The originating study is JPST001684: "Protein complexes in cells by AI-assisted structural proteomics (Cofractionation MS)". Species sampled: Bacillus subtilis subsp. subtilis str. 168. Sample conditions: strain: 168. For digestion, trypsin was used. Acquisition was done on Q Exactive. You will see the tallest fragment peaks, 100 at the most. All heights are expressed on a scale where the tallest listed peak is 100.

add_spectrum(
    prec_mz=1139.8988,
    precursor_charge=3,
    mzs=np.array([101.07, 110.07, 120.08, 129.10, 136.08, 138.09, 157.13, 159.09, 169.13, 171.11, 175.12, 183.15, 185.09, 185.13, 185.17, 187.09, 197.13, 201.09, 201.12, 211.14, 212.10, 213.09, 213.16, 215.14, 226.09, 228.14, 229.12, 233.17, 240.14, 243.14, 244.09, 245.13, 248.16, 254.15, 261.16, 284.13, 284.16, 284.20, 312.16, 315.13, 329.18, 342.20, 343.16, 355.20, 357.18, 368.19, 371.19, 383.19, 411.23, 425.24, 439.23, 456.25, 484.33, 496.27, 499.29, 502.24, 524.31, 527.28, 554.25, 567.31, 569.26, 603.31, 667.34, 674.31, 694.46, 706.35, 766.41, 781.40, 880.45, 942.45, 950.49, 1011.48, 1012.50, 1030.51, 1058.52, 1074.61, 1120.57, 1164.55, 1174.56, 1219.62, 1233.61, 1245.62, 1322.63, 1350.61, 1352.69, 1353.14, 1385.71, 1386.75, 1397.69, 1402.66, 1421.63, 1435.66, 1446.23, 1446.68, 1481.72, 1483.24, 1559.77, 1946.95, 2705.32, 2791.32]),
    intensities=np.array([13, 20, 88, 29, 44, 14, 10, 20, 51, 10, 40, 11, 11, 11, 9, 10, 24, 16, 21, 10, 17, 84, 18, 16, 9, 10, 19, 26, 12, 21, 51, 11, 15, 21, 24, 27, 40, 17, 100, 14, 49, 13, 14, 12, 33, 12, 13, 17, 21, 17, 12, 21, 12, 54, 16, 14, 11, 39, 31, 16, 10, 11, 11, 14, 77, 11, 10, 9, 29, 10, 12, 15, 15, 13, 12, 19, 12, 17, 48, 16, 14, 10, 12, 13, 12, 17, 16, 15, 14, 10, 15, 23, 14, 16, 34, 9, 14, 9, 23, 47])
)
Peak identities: 175.12 (y1), 484.33 (y4), 694.46 (y6), 1074.61 (y9), 1559.77 (y13), 880.45 (y15++), 2705.32 (y24), 1353.14 (y24++), 1446.23 (y26++), 1481.72 (y27++), 244.09 (b3), 357.18 (b4), 456.25 (b5), 527.28 (b6), 1030.51 (b11), 226.09 (b3-H2O), 101.07 (a2), 329.18 (a4), 499.29 (a6), 284.20 (internal LVA), 312.16 (internal PVD), 110.07 (immonium H)
Candidate sequences: {"AGDLVAVSGMEDIN[+0.9840]VGETVC[+71.0371]PVDHQDPLPVLR": "about even"}